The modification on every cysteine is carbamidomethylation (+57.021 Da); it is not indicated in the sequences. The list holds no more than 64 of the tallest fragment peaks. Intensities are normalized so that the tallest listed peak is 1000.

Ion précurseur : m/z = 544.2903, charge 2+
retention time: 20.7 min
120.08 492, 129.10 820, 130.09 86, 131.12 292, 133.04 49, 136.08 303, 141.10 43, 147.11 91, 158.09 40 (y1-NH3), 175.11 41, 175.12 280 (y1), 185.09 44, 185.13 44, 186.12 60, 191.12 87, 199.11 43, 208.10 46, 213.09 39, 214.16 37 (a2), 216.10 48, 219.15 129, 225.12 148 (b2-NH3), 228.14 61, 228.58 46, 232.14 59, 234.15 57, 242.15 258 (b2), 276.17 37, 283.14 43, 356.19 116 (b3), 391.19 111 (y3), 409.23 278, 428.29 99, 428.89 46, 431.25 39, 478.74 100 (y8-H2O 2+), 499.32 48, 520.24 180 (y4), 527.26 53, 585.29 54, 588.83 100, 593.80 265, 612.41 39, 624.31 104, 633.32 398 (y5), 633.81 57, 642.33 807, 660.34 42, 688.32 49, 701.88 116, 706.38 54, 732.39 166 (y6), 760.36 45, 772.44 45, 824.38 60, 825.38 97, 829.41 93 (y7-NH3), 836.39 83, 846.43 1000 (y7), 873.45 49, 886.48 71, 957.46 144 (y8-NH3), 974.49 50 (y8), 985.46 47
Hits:
1. LQNVLESER | secure
PTMs: none
Elemental formula: C45H78N14O17
Precursor mass error: -0.8 ppm
Protein: Sodium channel and clathrin linker 1 (SCLT1, Q96NL6)

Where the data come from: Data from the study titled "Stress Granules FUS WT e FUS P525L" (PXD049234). The sample under study is from Homo sapiens. The proteins underwent trypsin digestion. Precursors were fragmented using HCD; instrument: Orbitrap Exploris 480.